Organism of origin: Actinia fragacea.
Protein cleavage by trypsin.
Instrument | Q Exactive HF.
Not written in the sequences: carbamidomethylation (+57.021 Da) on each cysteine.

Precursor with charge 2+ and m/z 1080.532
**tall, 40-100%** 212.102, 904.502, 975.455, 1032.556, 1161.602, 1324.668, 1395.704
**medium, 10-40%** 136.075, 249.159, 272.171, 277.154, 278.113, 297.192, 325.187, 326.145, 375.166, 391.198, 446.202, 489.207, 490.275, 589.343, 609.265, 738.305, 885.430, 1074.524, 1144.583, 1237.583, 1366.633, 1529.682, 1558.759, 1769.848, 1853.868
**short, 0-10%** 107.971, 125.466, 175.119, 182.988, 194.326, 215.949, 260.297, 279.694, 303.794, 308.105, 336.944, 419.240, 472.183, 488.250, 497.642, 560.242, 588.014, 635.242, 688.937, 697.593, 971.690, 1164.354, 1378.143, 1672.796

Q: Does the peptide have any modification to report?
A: None to report.

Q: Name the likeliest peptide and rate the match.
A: IYNPNYAYEQPAFVAFPR - 99%

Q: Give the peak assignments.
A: 904.502 is y8+; 1395.704 is y12+; 1324.668 is y11+; 1161.602 is y10+; 212.102 is int(NP); 1032.556 is y9+; 375.166 is int(YNP); 1558.759 is y13+; 1769.848 is y15+; 277.154 is b2+; 136.075 is imm Y; 490.275 is y4+; 272.171 is y2+; 249.159 is a2+; 278.113 is int(YN); 391.198 is b3+; 446.202 is int(PNYA); 589.343 is y5+; 609.265 is int(PNYAY); 885.430 is y15++; 326.145 is int(NPN); 489.207 is int(YNPN); 738.305 is int(PNYAYE); 1144.583 is y10-NH3+; 175.119 is y1+; 1672.796 is y14+; 419.240 is y3+; 488.250 is b4+
Likely also present: FCPAGVYEYVPLESGEGMR (2+, m/z 1080.99): 308.105 is b2+; 975.455 is y9+; 1074.524 is y10+; 1237.583 is y11+; 1366.633 is y12+; 1529.682 is y13+; 1853.868 is y17+